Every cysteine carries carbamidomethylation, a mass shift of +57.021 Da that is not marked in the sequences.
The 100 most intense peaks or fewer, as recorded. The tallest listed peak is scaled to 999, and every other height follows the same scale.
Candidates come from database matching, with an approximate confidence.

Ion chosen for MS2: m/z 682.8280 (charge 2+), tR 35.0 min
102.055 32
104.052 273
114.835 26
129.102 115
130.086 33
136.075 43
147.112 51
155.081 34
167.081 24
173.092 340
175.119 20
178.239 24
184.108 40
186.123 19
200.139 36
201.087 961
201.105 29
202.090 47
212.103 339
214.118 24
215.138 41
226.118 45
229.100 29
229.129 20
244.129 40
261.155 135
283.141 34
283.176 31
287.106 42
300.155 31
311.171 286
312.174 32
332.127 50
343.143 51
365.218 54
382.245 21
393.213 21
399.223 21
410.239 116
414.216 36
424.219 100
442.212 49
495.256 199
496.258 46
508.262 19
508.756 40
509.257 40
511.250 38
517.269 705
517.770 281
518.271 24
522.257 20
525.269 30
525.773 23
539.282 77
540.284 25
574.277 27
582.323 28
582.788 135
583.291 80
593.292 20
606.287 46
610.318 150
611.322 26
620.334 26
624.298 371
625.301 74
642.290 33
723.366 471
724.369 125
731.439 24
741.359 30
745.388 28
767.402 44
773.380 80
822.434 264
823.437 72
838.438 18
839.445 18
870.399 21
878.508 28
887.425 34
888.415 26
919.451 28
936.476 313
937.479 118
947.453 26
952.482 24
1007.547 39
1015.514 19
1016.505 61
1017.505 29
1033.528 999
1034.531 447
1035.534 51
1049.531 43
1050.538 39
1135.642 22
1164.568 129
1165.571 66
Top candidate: AEMPNVVEAYNK
Conf.: high
Modified residues: none; Calculated mass: 1363.6442 Da; Precursor error: -2.0 ppm; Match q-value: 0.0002; Order taken from the database: A1-E2
Assigned peaks:
* 102.055 = imm(E)
* 104.052 = imm(M)
* 129.102 = y(1)-H2O
* 130.086 = y(1)-NH3
* 136.075 = imm(Y)
* 147.112 = y(1)
* 173.092 = a(2)
* 184.108 = internal-PN-CO
* 186.123 = internal-NV-CO
* 201.087 = b(2)
* 201.105 = internal-MP-CO
* 202.090 = b(2) isotope
* 212.103 = internal-PN
* 214.118 = internal-NV
* 229.100 = internal-MP
* 244.129 = y(2)-NH3
* 261.155 = y(2)
* 300.155 = internal-VEA
* 311.171 = internal-PNV
* 312.174 = internal-PNV isotope
* 332.127 = b(3)
* 343.143 = internal-MPN
* 399.223 = internal-VVEA
* 410.239 = internal-PNVV
* 424.219 = y(3)
* 442.212 = internal-MPNV
* 495.256 = y(4)
* 496.258 = y(4) isotope
* 508.262 = y(9)-H2O++
* 508.756 = y(9)-NH3++
* 509.257 = y(9)-NH3++ isotope
* 517.269 = y(9)++
* 517.770 = y(9)++ isotope
* 518.271 = y(9)++ 2nd isotope
* 539.282 = internal-PNVVE
* 540.284 = internal-PNVVE isotope
* 574.277 = y(10)-NH3++
* 582.788 = y(10)++
* 583.291 = y(10)++ isotope
* 606.287 = y(5)-H2O
* 610.318 = internal-PNVVEA
* 611.322 = internal-PNVVEA isotope
* 624.298 = y(5)
* 625.301 = y(5) isotope
* 642.290 = b(6)
* 723.366 = y(6)
* 724.369 = y(6) isotope
* 741.359 = b(7)
* 822.434 = y(7)
* 823.437 = y(7) isotope
* 870.399 = b(8)
* 919.451 = y(8)-NH3
* 936.476 = y(8)
* 937.479 = y(8) isotope
* 1015.514 = y(9)-H2O
* 1016.505 = y(9)-NH3
* 1017.505 = y(9)-NH3 isotope
* 1033.528 = y(9)
* 1034.531 = y(9) isotope
* 1035.534 = y(9) 2nd isotope
* 1164.568 = y(10)
* 1165.571 = y(10) isotope
Apparently also in the isolation window: NIKEFGSIVTVR, 2+, precursor 681.89. Ions: y(1) 175.119, y(7) 731.439, y(8) 878.508, y(9) 1007.547, y(10) 1135.642

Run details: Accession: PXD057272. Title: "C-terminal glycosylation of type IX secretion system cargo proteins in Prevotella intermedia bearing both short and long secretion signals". Species: Prevotella intermedia ATCC 25611 = DSM 20706. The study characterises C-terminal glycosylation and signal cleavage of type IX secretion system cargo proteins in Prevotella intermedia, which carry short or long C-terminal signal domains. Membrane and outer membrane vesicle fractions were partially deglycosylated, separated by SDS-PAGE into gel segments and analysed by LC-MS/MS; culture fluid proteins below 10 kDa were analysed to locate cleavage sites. Recorded for this sample: strain: ATCC 25611; medium: brain-heart infusion and tryptic soy broth with hemin, vitamin K and cysteine; time: 24 h growth. Digestion of the proteins employed trypsin. Measured on Orbitrap Fusion Lumos (HCD).